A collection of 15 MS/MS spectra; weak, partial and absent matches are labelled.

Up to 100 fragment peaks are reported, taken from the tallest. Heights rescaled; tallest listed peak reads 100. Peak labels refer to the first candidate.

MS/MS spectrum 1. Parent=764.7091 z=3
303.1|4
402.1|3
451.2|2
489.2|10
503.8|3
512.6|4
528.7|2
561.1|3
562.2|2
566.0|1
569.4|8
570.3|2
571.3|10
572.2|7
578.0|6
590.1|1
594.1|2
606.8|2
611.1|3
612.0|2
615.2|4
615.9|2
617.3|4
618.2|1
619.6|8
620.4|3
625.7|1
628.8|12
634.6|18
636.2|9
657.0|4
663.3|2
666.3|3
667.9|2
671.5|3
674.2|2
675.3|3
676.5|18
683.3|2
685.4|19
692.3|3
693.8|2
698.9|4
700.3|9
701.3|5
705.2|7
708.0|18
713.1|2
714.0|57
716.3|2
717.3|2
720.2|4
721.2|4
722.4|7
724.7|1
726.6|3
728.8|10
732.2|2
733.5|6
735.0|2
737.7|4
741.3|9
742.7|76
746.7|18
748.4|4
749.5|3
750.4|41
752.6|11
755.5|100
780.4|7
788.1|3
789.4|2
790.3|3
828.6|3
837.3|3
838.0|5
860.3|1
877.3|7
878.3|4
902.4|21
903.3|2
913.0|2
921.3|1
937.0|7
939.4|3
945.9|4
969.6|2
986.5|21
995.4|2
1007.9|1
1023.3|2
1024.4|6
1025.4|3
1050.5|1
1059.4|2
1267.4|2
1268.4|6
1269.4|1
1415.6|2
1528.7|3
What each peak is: y2 +QR = 303.1 | y4 +SV = 489.2 | y5 +M(ox) = 636.2 | y9++ = 578.0 | y12++ +SFD = 752.6 | b4 = 789.4 | b8++ = 634.6 | b9++ +F = 708.0 | b12++ +IQ(deam)M(ox) = 902.4 | b10-H2O++ = 755.5 | b14-H2O++ = 986.5 | y11-NH3++ or y11-H2O++ = 700.3
Interpretation: (tmtpro)-QQLDSFDEFIQ(deam)M(ox)SVQR (doubtful)

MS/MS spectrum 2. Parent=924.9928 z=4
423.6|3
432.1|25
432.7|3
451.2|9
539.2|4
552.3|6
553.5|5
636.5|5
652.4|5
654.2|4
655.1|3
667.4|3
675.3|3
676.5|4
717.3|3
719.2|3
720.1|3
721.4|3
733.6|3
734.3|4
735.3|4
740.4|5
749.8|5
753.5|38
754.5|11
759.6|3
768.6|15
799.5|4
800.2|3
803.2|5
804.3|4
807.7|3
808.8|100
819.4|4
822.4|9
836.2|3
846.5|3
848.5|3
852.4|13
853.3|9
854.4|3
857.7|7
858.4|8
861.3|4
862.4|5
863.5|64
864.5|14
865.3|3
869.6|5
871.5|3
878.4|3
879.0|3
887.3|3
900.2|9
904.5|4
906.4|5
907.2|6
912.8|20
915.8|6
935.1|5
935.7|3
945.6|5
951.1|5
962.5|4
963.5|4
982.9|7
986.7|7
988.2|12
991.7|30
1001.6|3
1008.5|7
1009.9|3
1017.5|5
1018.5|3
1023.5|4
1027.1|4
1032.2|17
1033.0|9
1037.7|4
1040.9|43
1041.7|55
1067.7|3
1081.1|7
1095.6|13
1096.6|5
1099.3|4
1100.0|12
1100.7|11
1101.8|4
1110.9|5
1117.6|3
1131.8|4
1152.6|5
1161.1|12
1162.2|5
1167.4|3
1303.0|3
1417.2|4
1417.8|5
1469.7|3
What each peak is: y1 +K(tmtpro) = 451.2 | y3 +SN = 652.4 | y5 +PN = 863.5 | y5++ = 432.1 | y6 +V = 962.5 | y13++ = 808.8 | y16++ +M(ox)LV = 988.2 | b4 = 675.3 | b5 +F = 822.4 | b7 +VS = 1008.5 | b8 +S = 1095.6 | b13++ = 768.6 | b17++ = 991.7 | b18++ +V = 1040.9 | b15-H2O++ = 852.4 | b18-H2O++ = 1032.2 | y5 isotope = 864.5 | b8 isotope = 1096.6
Interpretation: (tmtpro)-GPSEFVSSPAGNTSVM(ox)LVPPASSTLVPNSNK(tmtpro) at M+1 (confident)
Formula: C149[13C]14H265N37[15N]4O53S; Calculated mass: 3694.9373 Da; Bond coverage: 12 of 30

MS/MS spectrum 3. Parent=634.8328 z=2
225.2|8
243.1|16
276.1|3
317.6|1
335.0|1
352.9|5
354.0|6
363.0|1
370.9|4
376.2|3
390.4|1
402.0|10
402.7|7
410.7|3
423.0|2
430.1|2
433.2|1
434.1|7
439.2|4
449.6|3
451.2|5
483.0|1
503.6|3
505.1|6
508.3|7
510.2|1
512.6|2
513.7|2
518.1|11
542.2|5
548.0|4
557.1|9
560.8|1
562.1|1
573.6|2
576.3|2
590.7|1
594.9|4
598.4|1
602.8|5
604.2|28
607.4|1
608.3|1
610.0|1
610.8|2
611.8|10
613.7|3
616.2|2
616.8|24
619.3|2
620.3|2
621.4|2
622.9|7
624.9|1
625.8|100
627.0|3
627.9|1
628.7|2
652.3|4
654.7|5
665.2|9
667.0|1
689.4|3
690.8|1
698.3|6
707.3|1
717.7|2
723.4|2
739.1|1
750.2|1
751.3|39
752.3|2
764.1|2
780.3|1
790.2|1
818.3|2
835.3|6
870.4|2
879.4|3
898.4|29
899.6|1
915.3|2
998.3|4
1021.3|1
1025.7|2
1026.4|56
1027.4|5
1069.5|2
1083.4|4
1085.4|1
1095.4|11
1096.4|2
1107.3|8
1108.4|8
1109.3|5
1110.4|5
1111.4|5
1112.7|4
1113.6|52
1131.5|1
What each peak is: y2 +SH = 243.1 | y4 +FQ = 518.1 | y5 +F = 665.2 | y7 +AV = 835.3 | b1 +(tmtpro)-E = 434.1 | b2 +A = 505.1 | b3 +V = 604.2 | b4 +F = 751.3 | b5 +F = 898.4 | b6 +Q = 1026.4 | b7 +S = 1113.6 | y3-H2O = 352.9 | y3-NH3 = 354.0 | b7-H2O = 1095.4 | a5 = 870.4 | precursor-H2O++ = 625.8 | b4 isotope = 752.3 | b6 isotope = 1027.4
Interpretation: (tmtpro)-EAVFFQSH (confident)
Formula: C53[13C]7H86N12[15N]2O16; Calculated mass: 1267.6522 Da; Bond coverage: 7 of 7

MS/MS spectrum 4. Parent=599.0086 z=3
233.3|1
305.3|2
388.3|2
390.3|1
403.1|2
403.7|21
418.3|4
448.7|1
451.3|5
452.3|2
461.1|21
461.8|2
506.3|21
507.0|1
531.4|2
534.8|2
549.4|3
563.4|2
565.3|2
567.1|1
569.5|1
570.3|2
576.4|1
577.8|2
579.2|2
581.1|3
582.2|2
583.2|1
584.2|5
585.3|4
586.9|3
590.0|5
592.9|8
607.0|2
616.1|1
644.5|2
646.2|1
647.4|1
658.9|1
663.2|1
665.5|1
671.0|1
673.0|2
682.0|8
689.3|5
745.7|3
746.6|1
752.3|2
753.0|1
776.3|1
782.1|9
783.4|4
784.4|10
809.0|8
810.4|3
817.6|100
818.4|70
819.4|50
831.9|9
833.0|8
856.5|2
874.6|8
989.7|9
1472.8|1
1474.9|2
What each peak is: y1 +K(tmtpro) = 451.3 | y4 +GEF = 784.4 | y5++ +D(na) = 461.1 | y9++ = 689.3 | b1 +(tmtpro)-I = 418.3 | b4 +IIT = 745.7 | b5 +E = 874.6 | b6++ +D(na) = 506.3 | b9++ +GEF = 673.0 | precursor-H2O+++ = 592.9 | y1 isotope = 452.3 | b4 isotope = 746.6
Interpretation: (tmtpro)-IIITEDGEFK(tmtpro), carrying a sodium ion in place of a proton (+21.982 Da) at an undetermined site (tentative)

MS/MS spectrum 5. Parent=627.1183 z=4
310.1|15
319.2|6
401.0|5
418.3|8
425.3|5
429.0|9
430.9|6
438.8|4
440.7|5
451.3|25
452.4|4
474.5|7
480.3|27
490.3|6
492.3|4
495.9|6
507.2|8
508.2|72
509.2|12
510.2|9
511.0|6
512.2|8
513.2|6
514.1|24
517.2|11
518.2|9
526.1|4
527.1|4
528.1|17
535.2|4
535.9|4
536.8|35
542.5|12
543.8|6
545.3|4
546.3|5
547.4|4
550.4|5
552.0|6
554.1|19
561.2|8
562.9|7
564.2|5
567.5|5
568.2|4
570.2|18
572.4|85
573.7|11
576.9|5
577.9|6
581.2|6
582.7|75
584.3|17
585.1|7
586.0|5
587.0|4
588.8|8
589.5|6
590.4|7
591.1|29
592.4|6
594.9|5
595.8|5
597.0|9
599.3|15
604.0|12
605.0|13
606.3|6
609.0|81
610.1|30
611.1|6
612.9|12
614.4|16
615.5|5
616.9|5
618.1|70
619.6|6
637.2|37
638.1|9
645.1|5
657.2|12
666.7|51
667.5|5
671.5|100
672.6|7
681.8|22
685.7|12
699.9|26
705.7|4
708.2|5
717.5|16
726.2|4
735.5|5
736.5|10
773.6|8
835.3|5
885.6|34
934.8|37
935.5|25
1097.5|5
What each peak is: y1 +K(tmtpro) = 451.3 | y2 +G = 508.2 | y3 +E = 637.2 | y4 +V = 736.5 | y8++ = 582.7 | y10++ +VV = 681.8 | y11++ +A = 717.5 | b1 +(tmtpro)-I = 418.3 | b8++ = 572.4 | b10++ +VV = 671.5 | b11++ +G = 699.9 | b14++ +QQ(deam)N = 885.6 | b15++ +V = 934.8 | b9-H2O++ = 612.9 | y1 isotope = 452.4 | y2 isotope = 509.2 | y3 isotope = 638.1
Interpretation: (tmtpro)-INISQVIAVVGQQ(deam)NVEGK(tmtpro) (tentative) / (tmtpro)-INISQVIAVVGQ(deam)QNVEGK(tmtpro) (doubtful) / (tmtpro)-INISQVIAVVGQQN(deam)VEGK(tmtpro) (doubtful)
Too few site-determining ions to place the modification firmly.

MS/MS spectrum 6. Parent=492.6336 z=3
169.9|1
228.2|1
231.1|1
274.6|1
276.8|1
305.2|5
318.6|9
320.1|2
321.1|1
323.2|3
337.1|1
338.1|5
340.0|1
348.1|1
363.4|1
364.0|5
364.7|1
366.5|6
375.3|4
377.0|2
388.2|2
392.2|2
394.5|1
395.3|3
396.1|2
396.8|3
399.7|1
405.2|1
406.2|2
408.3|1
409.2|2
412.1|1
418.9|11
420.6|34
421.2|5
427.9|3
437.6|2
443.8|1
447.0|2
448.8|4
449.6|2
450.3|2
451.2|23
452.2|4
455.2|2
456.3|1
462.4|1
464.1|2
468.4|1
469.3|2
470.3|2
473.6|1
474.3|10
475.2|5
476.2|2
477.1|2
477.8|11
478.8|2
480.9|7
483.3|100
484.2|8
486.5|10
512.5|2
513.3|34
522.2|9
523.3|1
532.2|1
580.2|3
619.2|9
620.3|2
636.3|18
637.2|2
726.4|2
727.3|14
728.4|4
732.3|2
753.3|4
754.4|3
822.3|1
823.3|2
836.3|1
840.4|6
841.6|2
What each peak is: y1 +K(tmtpro) = 451.2 | y2 +A = 522.2 | y3 +N = 636.3 | y3++ = 318.6 | y4++ +L = 375.3 | y5++ +F = 448.8 | b2 +(tmtpro)-FQ = 580.2 | b3 +F = 727.3 | b4 +L = 840.4 | b4++ = 420.6 | b5++ +N = 477.8 | y3-NH3 = 619.2 | y4-NH3 = 732.3 | b4-NH3 = 823.3 | b6++ or y6++ = 513.3 | precursor-H2O+++ = 486.5 | y2 isotope = 523.3 | y3-NH3 isotope = 620.3 | y3 isotope = 637.2 | b3 isotope = 728.4
Interpretation: (tmtpro)-FQFLNAK(tmtpro) (confident)
Formula: C58[13C]14H112N12[15N]4O16; Calculated mass: 1474.8793 Da; Bond coverage: 5 of 6

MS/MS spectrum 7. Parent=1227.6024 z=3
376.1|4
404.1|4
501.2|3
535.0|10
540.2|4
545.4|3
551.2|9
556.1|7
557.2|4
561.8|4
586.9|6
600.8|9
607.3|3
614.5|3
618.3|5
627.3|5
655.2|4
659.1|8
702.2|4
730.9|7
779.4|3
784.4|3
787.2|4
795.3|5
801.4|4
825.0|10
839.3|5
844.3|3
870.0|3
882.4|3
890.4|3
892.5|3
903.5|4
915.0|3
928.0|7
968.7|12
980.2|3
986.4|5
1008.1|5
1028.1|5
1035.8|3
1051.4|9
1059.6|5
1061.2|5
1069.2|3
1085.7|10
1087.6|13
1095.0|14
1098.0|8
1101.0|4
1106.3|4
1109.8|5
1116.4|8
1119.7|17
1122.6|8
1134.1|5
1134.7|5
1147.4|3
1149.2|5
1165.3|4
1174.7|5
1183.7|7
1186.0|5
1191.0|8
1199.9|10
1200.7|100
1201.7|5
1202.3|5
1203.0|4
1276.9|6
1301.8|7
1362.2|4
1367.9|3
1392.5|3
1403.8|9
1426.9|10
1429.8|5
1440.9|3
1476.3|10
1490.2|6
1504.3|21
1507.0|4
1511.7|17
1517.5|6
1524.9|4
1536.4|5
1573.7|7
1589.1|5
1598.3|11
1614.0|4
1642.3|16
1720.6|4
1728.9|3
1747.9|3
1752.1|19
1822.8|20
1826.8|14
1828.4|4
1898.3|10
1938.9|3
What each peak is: y4 = 545.4 | y7 +AAN = 801.4 | y10 +LLM[+15.9949] = 1174.7 | y16 = 1826.8 | b7 = 1087.6 | b8 +I = 1200.7 | b8++ = 600.8 | b10 +PE = 1426.9 | b11 +F = 1573.7 | b23++ = 1440.9 | b24++ +A = 1476.3 | b25++ +A = 1511.7 | b27++ +NF = 1642.3 | y25-H2O++ = 1403.8 | b2-H2O = 551.2 | b8 isotope = 1201.7
Interpretation: [+304.2071]-YTNSSTEIPEFPIAPEIALELLM[+15.9949]AANFLDC[+47.9847] (doubtful)

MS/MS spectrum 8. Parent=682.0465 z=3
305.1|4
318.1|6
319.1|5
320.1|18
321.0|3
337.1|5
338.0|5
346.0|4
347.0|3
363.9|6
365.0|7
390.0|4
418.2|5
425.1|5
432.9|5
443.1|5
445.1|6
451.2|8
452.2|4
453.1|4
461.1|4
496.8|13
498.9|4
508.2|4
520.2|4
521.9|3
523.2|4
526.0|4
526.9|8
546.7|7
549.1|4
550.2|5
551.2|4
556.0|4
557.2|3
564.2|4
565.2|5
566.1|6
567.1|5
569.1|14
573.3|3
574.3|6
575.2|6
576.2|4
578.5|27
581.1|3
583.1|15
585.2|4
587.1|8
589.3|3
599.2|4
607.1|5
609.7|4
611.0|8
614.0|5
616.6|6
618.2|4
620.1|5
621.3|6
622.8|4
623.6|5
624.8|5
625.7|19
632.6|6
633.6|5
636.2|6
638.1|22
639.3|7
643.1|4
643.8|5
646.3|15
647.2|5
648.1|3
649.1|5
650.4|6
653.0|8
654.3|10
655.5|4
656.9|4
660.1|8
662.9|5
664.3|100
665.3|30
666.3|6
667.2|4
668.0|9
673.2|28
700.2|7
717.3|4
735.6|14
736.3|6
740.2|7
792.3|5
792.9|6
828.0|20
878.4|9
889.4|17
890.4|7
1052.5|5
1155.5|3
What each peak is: no ion series assigned
Interpretation: unassigned

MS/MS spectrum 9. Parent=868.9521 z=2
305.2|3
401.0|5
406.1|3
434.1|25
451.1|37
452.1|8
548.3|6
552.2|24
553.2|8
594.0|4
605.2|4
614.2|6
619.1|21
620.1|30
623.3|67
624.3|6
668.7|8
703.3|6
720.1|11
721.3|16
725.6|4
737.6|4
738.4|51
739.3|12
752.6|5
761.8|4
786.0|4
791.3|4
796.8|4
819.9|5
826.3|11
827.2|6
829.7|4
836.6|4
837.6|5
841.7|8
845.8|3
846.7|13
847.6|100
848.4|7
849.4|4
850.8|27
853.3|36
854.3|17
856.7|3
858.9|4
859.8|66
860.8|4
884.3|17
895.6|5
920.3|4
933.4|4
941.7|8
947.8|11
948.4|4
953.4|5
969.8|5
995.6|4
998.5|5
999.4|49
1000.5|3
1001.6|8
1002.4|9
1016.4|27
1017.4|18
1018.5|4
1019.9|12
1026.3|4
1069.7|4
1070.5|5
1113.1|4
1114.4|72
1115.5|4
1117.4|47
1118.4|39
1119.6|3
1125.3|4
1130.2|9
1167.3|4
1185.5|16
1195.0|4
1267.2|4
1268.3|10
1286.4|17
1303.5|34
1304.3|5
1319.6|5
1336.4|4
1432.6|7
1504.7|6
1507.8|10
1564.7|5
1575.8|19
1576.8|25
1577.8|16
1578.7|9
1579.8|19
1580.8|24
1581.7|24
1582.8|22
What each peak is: y1 +K(tmtpro) = 451.1 | y2 +T = 552.2 | y3 +A = 623.3 | y4 +D = 738.4 | y5 +D = 853.3 | y6 +Y = 1016.4 | y7 +T = 1117.4 | y8 +W = 1303.5 | b1 +(tmtpro)-E = 434.1 | b2 +W = 620.1 | b3 +T = 721.3 | b4 +Y = 884.3 | b5 +D = 999.4 | b6 +D = 1114.4 | b7 +A = 1185.5 | b8 +T = 1286.4 | y3-H2O = 605.2 | y6-H2O = 998.5 | b3-H2O = 703.3 | b7-H2O = 1167.3 | a1 = 406.1 | precursor-H2O++ = 859.8 | y1 isotope = 452.1 | y2 isotope = 553.2 | y3 isotope = 624.3 | y4 isotope = 739.3 | y5 isotope = 854.3 | b5 isotope = 1000.5 | y6 isotope = 1017.4 | b6 isotope = 1115.5 | y7 isotope = 1118.4
Interpretation: (tmtpro)-EWTYDDATK(tmtpro) (confident)
Formula: C66[13C]14H119N13[15N]4O25; Calculated mass: 1735.8914 Da; Bond coverage: 8 of 8

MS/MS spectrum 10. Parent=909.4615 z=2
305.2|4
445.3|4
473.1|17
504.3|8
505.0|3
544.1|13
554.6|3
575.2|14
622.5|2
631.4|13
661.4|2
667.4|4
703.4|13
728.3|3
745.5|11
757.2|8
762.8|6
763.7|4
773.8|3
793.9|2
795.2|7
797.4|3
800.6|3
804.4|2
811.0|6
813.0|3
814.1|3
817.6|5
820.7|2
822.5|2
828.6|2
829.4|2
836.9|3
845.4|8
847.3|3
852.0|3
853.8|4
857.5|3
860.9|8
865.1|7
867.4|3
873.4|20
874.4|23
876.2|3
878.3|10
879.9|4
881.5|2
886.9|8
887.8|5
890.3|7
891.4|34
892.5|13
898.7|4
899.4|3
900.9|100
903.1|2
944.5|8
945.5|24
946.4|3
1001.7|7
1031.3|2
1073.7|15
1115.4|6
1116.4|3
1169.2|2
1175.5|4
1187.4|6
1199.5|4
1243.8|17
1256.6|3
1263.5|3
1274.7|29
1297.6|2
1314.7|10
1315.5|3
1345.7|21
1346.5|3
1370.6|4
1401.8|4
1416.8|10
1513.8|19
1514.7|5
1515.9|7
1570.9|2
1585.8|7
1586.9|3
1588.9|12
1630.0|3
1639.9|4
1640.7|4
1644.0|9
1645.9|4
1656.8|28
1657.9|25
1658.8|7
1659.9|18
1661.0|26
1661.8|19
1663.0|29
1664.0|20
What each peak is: y4 = 504.3 | y5 +A = 575.2 | y6 +Q = 703.4 | y7 +N = 817.6 | y8 +G = 874.4 | y9 +A = 945.5 | y10 +Q = 1073.7 | y11 +N = 1187.4 | y12 +S = 1274.7 | y13 +A = 1345.7 | y14 +A = 1416.8 | b4 = 631.4 | b5 +N = 745.5 | b6 +Q = 873.4 | b7 +A = 944.5 | b8 +G = 1001.7 | b10 +NQ = 1243.8 | b11 +A = 1314.7 | b12 +S = 1401.8 | b13 +N = 1515.9 | b14 +Q = 1644.0 | y12-H2O = 1256.6 | b11-NH3 = 1297.6 | a2 = 445.3 | a6 = 845.4 | b2 or y9++ = 473.1 | precursor-H2O++ = 900.9 | y9 isotope = 946.4 | b11 isotope = 1315.5 | y13 isotope = 1346.5
Interpretation: (tmtpro)-PAASNQAGNQASNQR (confident)
Formula: C66[13C]7H121N25[15N]2O27; Calculated mass: 1816.9101 Da; Bond coverage: 14 of 14

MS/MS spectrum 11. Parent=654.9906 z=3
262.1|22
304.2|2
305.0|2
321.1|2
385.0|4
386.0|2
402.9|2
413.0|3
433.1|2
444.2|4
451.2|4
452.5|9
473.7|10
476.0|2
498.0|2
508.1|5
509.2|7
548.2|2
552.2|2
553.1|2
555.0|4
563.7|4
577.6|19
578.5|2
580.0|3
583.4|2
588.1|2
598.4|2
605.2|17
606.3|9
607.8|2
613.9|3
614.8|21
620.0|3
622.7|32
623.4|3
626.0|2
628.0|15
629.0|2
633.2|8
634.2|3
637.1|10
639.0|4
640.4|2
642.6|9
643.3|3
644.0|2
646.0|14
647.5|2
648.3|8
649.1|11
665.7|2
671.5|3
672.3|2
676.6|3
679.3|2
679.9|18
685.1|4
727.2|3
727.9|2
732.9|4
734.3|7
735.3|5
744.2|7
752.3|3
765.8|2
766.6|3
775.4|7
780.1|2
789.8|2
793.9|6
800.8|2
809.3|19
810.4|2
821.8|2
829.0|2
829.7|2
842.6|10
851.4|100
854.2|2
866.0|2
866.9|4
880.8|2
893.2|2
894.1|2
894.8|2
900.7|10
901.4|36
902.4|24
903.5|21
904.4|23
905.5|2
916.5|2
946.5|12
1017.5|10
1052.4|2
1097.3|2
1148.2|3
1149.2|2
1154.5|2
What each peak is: y2 +SR = 262.1 | y6 = 752.3 | y7 +G = 809.3 | y8 +H = 946.5 | y8++ = 473.7 | b1 +(tmtpro)-Q = 433.1 | b6 = 904.4 | b7 +L = 1017.5 | b8++ +H = 577.6 | b12++ = 793.9 | b13++ +D = 851.4 | y6-H2O = 734.3 | b13-H2O++ = 842.6 | a4 = 648.3 | y5 or b3 = 605.2 | y12++ or b10++ = 679.9 | precursor-H2O+++ = 649.1 | y7 isotope = 810.4 | b6 isotope = 905.5
Interpretation: (tmtpro)-QGDANNLHGFEVDSR (confident)
Formula: C76[13C]7H128N24[15N]2O29; Calculated mass: 1961.9516 Da; Bond coverage: 7 of 14

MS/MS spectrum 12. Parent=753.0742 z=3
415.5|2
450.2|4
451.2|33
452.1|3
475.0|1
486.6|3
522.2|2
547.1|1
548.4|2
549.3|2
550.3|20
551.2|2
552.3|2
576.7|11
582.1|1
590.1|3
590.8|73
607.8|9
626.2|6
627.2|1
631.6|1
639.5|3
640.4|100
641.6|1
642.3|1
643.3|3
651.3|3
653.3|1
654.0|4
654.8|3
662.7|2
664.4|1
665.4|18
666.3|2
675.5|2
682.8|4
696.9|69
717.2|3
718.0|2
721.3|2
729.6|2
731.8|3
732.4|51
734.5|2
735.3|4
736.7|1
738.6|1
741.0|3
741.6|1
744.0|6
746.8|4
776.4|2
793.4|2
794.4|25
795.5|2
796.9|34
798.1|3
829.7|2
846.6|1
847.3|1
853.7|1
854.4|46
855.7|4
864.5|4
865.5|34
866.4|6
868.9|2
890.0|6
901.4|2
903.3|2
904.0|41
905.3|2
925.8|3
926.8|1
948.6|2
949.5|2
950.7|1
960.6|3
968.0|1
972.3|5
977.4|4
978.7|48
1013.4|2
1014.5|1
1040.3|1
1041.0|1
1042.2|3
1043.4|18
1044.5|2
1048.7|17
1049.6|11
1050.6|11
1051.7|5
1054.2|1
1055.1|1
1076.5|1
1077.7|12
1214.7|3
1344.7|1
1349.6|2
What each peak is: y1 +K(tmtpro) = 451.2 | y2 +V = 550.3 | y3 +D = 665.4 | y4 +E = 794.4 | y5 +A = 865.5 | y6 +I = 978.7 | y7 +V = 1077.7 | y8 +H = 1214.7 | y8++ = 607.8 | y9++ +A = 643.3 | y14++ = 855.7 | b7 = 972.3 | b8 +A = 1043.4 | b9++ +H = 590.8 | b10++ +V = 640.4 | b11++ +I = 696.9 | b12++ +A = 732.4 | b13++ +E = 796.9 | b14++ +D = 854.4 | b15++ +V = 904.0 | y4-H2O = 776.4 | y1 isotope = 452.1 | y2 isotope = 551.2 | y3 isotope = 666.3 | y4 isotope = 795.5 | y5 isotope = 866.4 | b8 isotope = 1044.5
Interpretation: (tmtpro)-NEQ(-nh3)NGAAAHVIAEDVK(tmtpro) (doubtful) / (tmtpro)-NEQN(-nh3)GAAAHVIAEDVK(tmtpro) (doubtful) / (tmtpro)-N(-nh3)EQNGAAAHVIAEDVK(tmtpro) (doubtful)
Too few site-determining ions to place the modification firmly.

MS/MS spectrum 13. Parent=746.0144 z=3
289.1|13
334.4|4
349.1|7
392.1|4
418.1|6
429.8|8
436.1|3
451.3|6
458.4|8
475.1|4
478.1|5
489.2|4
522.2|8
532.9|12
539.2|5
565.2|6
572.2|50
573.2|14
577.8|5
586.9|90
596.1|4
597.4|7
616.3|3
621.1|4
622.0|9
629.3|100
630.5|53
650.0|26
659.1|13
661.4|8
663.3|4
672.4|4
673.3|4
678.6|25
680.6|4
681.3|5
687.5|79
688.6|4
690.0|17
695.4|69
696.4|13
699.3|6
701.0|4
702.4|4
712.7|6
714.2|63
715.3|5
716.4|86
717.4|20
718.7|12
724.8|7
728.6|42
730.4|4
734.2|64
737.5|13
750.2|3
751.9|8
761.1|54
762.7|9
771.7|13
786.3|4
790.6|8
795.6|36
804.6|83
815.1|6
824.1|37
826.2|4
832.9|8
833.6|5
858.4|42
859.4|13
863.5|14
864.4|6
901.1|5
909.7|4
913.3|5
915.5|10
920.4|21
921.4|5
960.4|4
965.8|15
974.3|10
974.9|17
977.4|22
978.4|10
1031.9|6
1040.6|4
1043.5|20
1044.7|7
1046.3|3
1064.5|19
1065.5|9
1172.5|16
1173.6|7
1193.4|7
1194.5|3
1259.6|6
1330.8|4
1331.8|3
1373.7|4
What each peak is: y2 +NR = 289.1 | y3 +E = 418.1 | y5 +PG = 572.2 | y6 +G = 629.3 | y7 +S = 716.4 | y8 +F = 863.5 | y9 +G = 920.4 | y10 +G = 977.4 | y10++ = 489.2 | y11 +S = 1064.5 | y11++ = 532.9 | y12 +E = 1193.4 | y12++ = 597.4 | y13++ +Q = 661.4 | y14++ +G = 690.0 | y15++ +Y = 771.7 | b1 +(tmtpro)-S = 392.1 | b2 +M(ox) = 539.2 | b4 +GV = 695.4 | b5 +Y = 858.4 | b6 +G = 915.5 | b7 +Q = 1043.5 | b8 +E = 1172.5 | b8++ = 586.9 | b9 +S = 1259.6 | b10++ +G = 659.1 | b11 +G = 1373.7 | b11++ = 687.5 | b12++ +F = 761.1 | b13++ +S = 804.6 | b14++ +G = 832.9 | b17++ +PGE = 974.9 | y7-NH3 = 699.3 | y10-NH3 = 960.4 | b10-H2O++ = 650.0 | b11-H2O++ = 678.6 | b12-H2O++ = 751.9 | b13-H2O++ = 795.6 | b14-H2O++ = 824.1 | y5 isotope = 573.2 | b4 isotope = 696.4 | y7 isotope = 717.4 | b5 isotope = 859.4 | y8 isotope = 864.4 | y9 isotope = 921.4 | y10 isotope = 978.4 | b7 isotope = 1044.7 | y11 isotope = 1065.5 | b8 isotope = 1173.6 | y12 isotope = 1194.5
Interpretation: (tmtpro)-SM(ox)GVYGQESGGFSGPGENR (confident)
Formula: C87[13C]7H143N25[15N]2O34S; Calculated mass: 2235.0187 Da; Bond coverage: 15 of 18

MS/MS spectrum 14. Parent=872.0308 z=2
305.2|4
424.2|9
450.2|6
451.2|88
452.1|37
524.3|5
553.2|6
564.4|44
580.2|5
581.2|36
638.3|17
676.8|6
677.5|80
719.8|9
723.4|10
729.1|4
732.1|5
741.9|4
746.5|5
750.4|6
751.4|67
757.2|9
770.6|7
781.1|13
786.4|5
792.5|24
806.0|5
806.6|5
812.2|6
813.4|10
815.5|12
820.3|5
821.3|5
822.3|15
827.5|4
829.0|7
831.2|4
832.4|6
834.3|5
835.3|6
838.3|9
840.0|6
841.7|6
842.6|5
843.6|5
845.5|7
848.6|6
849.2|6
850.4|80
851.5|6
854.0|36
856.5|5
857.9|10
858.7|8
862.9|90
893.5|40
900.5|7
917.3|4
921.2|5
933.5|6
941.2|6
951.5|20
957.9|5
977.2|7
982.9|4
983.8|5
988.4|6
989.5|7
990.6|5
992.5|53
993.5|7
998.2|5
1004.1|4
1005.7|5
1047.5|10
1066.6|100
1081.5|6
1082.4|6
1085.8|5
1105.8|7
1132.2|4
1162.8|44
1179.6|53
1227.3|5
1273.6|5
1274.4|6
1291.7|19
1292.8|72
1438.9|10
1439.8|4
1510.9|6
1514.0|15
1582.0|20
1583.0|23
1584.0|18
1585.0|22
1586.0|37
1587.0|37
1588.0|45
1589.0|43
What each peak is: y1 +K(tmtpro) = 451.2 | y2 +I = 564.4 | y3 +L = 677.5 | y4 +D = 792.5 | y5 +T = 893.5 | y6 +V = 992.5 | y8 +GI = 1162.8 | y9 +E = 1291.7 | b2 +(tmtpro)-FE = 581.2 | b3 +G = 638.3 | b4 +I = 751.4 | b5 +V = 850.4 | b6 +T = 951.5 | b7 +D = 1066.6 | b8 +L = 1179.6 | y9-H2O = 1273.6 | b5-H2O = 832.4 | b6-H2O = 933.5 | a1 = 424.2 | a4 = 723.4 | precursor-H2O++ = 862.9 | b5 isotope = 851.5 | y6 isotope = 993.5
Interpretation: (tmtpro)-FEGIVTDLIK(tmtpro) (confident)
Formula: C69[13C]14H137N13[15N]4O22; Calculated mass: 1742.0475 Da; Bond coverage: 9 of 9

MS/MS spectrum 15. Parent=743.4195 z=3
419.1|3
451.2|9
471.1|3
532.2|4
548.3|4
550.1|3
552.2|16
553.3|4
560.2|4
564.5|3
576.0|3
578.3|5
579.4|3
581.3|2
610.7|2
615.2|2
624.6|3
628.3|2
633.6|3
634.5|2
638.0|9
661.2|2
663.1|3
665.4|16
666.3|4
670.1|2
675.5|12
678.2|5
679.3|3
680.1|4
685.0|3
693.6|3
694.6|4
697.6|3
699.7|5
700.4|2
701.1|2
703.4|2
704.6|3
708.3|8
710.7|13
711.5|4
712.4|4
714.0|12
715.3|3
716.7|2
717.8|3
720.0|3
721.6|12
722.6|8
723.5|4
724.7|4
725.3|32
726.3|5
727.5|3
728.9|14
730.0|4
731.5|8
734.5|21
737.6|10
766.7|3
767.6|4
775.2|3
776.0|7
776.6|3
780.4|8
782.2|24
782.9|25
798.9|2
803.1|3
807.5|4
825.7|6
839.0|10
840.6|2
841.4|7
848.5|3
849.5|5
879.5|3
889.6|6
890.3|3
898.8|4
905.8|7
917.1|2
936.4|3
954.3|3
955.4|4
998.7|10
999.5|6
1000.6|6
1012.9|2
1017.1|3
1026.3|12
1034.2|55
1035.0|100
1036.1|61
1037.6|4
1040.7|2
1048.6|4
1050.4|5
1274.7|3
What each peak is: no ion series assigned
Interpretation: unassigned

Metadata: Sample species: Mus musculus. The sample: strain: E14 embryonic stem cells, DPY30-mAID; material: cells; extract: immunoprecipitate; mixed conditions: vehicle (DMSO) 0 h and auxin 8 h; anti-RNA polymerase II and IgG control pull-downs. The proteins had been digested by trypsin. Which instrument and fragmentation? Orbitrap Fusion Lumos and CID. Fragment m/z values are accurate only to about 0.5.